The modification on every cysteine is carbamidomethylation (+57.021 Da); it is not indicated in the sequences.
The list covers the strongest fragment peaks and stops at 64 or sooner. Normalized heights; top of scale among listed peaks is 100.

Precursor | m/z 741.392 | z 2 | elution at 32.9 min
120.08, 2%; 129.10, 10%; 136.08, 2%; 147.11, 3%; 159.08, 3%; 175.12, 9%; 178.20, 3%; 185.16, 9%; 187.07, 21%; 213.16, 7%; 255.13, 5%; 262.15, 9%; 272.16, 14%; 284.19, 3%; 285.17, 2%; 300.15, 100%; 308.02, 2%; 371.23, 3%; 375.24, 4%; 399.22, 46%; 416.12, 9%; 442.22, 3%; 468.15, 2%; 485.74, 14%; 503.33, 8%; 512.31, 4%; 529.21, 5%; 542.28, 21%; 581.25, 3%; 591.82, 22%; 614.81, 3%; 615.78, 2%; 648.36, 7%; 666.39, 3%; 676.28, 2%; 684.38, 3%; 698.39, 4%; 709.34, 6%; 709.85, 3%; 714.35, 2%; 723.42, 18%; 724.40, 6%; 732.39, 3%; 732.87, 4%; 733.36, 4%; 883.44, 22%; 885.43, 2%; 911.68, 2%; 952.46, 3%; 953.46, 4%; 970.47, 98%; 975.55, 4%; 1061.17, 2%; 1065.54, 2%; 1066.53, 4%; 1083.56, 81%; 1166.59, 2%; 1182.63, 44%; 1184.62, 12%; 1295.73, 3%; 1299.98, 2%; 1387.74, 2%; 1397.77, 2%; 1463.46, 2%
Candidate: DAIVISCGYKISR
Assignment confidence: 0.99
Could also be: none found
Modified residues: only the fixed ones
Elemental formula: C64H108N18O20S
Observed mass: 1480.769 Da
Residues the ladder does not order: D1-A2
Peaks accounted for: immonium Y 136.08; a2+ 159.08; y1+ 175.12; int. IV-CO 185.16; b2+ 187.07; int. IV 213.16; y2+ 262.15; a3+ 272.16; int. AIV 284.19; b3+ 300.15; a4+ 371.23; y3+ 375.24; b4+ 399.22; y7++ 442.22; y8++ 485.74; y4+ 503.33; b5+ 512.31; y9++ 542.28; y10++ 591.82; y11++ 648.36; y5+ 666.39; y6+ 723.42; precursor-H2O++ 732.39; precursor-NH3++ 732.87; y7+ 883.44; y8-H2O+ 952.46; y8-NH3+ 953.46; y8+ 970.47; y9-H2O+ 1065.54; y9-NH3+ 1066.53; y9+ 1083.56; y10+ 1182.63; y11+ 1295.73

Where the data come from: The sample: run type: standard. Peptide fragmentation: HCD. The sample consists of synthetic peptides.